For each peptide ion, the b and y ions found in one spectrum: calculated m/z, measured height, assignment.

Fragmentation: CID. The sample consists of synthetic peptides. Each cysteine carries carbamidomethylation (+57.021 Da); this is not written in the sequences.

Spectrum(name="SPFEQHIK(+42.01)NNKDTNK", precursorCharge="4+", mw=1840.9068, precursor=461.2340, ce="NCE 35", m_z=[553.281, 585.632, 502.262, 504.258, 185.092, 558.804, 362.203, 477.230, 627.333, 363.664, 418.558, 494.244, 565.941, 691.363, 755.884, 332.160, 372.872, 417.209, 683.349], abundance=[100, 24, 6, 6, 5, 5, 3, 3, 3, 2, 2, 2, 2, 2, 2, 1, 1, 1, 1], annotation=["y13+++", "y14+++", "y8++", "y12+++", "b2", "y9++", "y3", "y4", "y10++", "b6++", "y10+++", "b12+++", "b14+++", "y11++", "y12++", "b3", "y9+++", "y7++", "b11++"])

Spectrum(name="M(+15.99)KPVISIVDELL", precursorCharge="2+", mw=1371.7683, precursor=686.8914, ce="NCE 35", m_z=[564.802, 621.344, 1128.597, 585.343, 884.527, 785.459, 245.186, 588.324, 788.440, 672.375, 1097.645, 999.554, 276.138, 472.259, 442.767, 489.255, 1000.592, 613.374, 901.524, 1241.681, 374.229, 393.233, 701.408], abundance=[100, 73, 28, 22, 18, 16, 11, 11, 9, 7, 7, 6, 5, 5, 4, 4, 4, 3, 3, 3, 2, 2, 1], annotation=["b10++", "b11++", "b10", "b5", "b8", "b7", "y2", "y5", "y7", "b6", "y10", "b9", "b2", "b4", "b8++", "y4", "y9", "y11++", "y8", "b11", "y3", "b7++", "y6"])

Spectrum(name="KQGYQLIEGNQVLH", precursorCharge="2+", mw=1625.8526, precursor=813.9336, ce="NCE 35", m_z=[1471.790, 796.395, 1358.706, 667.352, 909.479, 831.472, 960.515, 749.886, 1022.563, 1370.706, 718.388, 269.161, 630.323, 1259.638, 1150.621, 605.304, 1131.579, 477.246, 679.857, 685.857, 368.229, 736.399, 657.346, 1313.685, 511.785, 610.331, 1017.536, 496.288, 566.293, 575.814, 257.161, 1498.765], abundance=[100, 73, 51, 49, 48, 43, 36, 35, 30, 28, 23, 15, 15, 15, 12, 10, 10, 8, 8, 7, 6, 6, 5, 5, 4, 4, 4, 3, 3, 3, 2, 2], annotation=["b13", "y7", "b12", "y6", "y8", "b7", "b8", "y13++", "y9", "y12", "b6", "y2", "b11++", "b11", "y10", "b5", "b10", "b4", "b12++", "y12++", "y3", "b13++", "y11++", "y11", "y9++", "y5", "b9", "y4", "b10++", "y10++", "b2", "y13"])

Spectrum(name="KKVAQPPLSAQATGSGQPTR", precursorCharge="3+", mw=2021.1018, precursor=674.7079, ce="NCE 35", m_z=[702.353, 803.401, 610.362, 825.452, 734.381, 874.438, 660.885, 555.361, 574.843, 732.912, 373.219, 558.299, 645.331, 652.414, 689.396, 761.423, 501.278, 1020.620, 510.814, 862.551, 947.511, 1002.496, 924.502, 949.583, 1148.679, 402.204, 537.270, 427.303, 637.328, 1219.716, 475.295, 356.266, 431.779, 685.855, 749.467, 798.410, 833.929, 873.979, 1073.533, 1160.565, 257.197, 326.711, 375.237, 437.723, 883.463, 276.167], abundance=[100, 93, 74, 71, 66, 61, 60, 54, 47, 46, 40, 38, 37, 26, 17, 17, 16, 15, 13, 13, 13, 12, 10, 10, 7, 6, 6, 5, 5, 5, 4, 3, 3, 3, 3, 3, 3, 3, 3, 3, 2, 2, 2, 2, 2, 1], annotation=["y7", "y8", "b12++", "b17++", "y15++", "y9", "b13++", "b5", "b11++", "b15++", "y3", "y5", "y6", "b6", "b14++", "b16++", "y4", "b10", "b10++", "b8", "y19++", "y10", "b19++", "b9", "b11", "y8++", "y11++", "b4", "y13++", "b12", "b9++", "b3", "b8++", "y14++", "b7", "y16++", "y17++", "b18++", "y11", "y12", "b2", "b6++", "b7++", "y9++", "y18++", "y2"])

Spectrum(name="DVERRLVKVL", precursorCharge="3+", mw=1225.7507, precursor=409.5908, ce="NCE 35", m_z=[498.801, 442.314, 548.335, 500.246, 132.102, 215.103, 231.170, 328.677, 344.145, 434.754, 556.369, 359.265, 364.263, 506.835, 571.418], abundance=[100, 54, 48, 15, 8, 8, 5, 5, 5, 4, 3, 2, 2, 2, 1], annotation=["b8++", "y7++", "b9++", "b4", "y1", "b2", "y2", "b5++", "b3", "b7++", "y9++", "y3", "y6++", "y8++", "y5"])

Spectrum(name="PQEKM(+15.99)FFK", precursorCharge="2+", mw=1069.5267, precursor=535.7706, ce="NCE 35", m_z=[845.423, 924.428, 226.119, 716.380, 355.161, 487.244, 483.256, 588.285, 441.250, 777.360, 462.718, 294.181, 973.481, 630.292, 389.184], abundance=[100, 48, 46, 33, 30, 24, 17, 17, 15, 15, 13, 11, 11, 9, 4], annotation=["y6", "b7", "b2", "y5", "b3", "y7++", "b4", "y4", "y3", "b6", "b7++", "y2", "y7", "b5", "b6++"])

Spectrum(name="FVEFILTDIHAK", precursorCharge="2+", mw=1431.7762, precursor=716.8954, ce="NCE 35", m_z=[797.452, 684.367, 910.536, 636.339, 1057.604, 583.320, 593.827, 1186.647, 523.255, 376.187, 749.423, 608.324, 468.293, 1286.678, 1215.641, 247.144, 643.361, 355.209, 850.471, 965.498, 1078.582, 455.771, 218.150, 529.306, 342.687, 399.229], abundance=[100, 73, 42, 35, 32, 28, 26, 26, 24, 18, 16, 15, 14, 14, 13, 11, 10, 9, 8, 8, 7, 6, 2, 2, 1, 1], annotation=["y7", "y6", "y8", "b5", "y9", "y5", "y10++", "y10", "b4", "b3", "b6", "b10++", "y4", "b11", "b10", "b2", "y11++", "y3", "b7", "b8", "b9", "y8++", "y2", "y9++", "y6++", "y7++"])

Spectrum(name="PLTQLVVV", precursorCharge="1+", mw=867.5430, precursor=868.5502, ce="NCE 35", m_z=[652.403, 751.471, 553.334, 440.250, 312.192, 658.413], abundance=[100, 93, 32, 16, 4, 1], annotation=["b6", "b7", "b5", "b4", "b3", "y6"])